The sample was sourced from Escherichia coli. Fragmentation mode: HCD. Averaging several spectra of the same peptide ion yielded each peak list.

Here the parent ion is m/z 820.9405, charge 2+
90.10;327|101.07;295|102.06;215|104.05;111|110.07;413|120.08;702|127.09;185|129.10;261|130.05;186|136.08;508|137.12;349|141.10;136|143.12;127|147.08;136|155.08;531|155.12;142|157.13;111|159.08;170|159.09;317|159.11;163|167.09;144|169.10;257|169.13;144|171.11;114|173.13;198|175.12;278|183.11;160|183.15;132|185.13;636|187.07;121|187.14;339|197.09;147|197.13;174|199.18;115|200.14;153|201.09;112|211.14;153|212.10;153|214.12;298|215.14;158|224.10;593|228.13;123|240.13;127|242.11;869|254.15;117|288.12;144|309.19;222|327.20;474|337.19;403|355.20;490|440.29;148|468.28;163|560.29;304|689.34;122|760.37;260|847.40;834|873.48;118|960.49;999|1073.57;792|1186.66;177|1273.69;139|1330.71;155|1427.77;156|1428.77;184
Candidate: VNPGSIILSAEMMLR(+10), 99%
Modifications: a heavy SILAC label on R15 | Theoretical neutral mass: 1639.8665 Da | Explained intensity: 45% | Backbone bonds with an ion: 11 of 14 | Organism: Escherichia coli
Ions assigned: 185.13 y1; 560.29 y4; 689.34 y5; 760.37 y6; 847.40 y7; 960.49 y8; 1073.57 y9; 1186.66 y10; 1273.69 y11; 1330.71 y12; 1427.77 y13; 214.12 b2; 197.09 b2-NH3; 224.10 internal-PGS-H2O; 242.11 internal-PGS; 288.12 internal-SAE; 355.20 internal-PGSI; 468.28 internal-PGSII; 102.06 imm. E; 104.05 imm. M; 1428.77 y13 M+1